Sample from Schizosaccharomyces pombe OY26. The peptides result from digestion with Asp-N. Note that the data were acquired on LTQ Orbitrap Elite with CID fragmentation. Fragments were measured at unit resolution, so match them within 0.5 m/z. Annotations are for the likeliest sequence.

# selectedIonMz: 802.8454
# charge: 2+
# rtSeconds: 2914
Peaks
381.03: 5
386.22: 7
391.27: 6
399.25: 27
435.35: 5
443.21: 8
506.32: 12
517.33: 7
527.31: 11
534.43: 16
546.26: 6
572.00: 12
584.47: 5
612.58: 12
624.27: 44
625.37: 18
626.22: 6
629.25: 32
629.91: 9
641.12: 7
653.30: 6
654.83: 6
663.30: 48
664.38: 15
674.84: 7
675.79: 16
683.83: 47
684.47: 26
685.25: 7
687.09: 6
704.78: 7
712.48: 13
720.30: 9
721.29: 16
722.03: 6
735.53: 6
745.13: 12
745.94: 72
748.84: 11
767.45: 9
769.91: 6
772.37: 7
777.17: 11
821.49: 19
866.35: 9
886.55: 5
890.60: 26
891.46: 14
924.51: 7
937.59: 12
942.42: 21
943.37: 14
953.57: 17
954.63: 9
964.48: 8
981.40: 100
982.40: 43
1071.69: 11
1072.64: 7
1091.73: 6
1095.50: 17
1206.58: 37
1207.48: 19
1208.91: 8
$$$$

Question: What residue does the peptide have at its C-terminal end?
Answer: Tyrosine, i.e. Y.

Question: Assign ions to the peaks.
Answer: 399.25 [y3]; 527.31 [y4]; 624.27 [y5]; 443.21 [y7^2]; 942.42 [y8]; 435.35 [b3]; 534.43 [b4]; 663.30 [b5]; 720.30 [b6]; 821.49 [b7]; 981.40 [b8]; 1206.58 [b10]; 683.83 [b11^2]; 712.48 [b12^2]; 924.51 [y8-H2O]; 517.33 [b4-NH3]; 964.48 [b8-NH3]; 506.32 [a4]; 625.37 [y5 13C]; 664.38 [b5 13C]; 943.37 [y8 13C]; 982.40 [b8 13C]; 1207.48 [b10 13C]

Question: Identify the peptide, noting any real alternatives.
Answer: {"DRYVEGTC(+57.02)PKC(+57.02)GY": 0.99}

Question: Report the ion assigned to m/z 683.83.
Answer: m/z 683.83 is identified as b11^2, representing the first 11 residues (DRYVEGTCPKC), charge 2+.

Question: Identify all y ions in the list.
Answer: y3, y4, y5, y7 and y8.

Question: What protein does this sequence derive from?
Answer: Probable methionine--tRNA ligase, cytoplasmic (rar1, Q9UUF2), residues 356 to 368.

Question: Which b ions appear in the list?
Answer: b3, b4, b5, b6, b7, b8, b10, b11 and b12.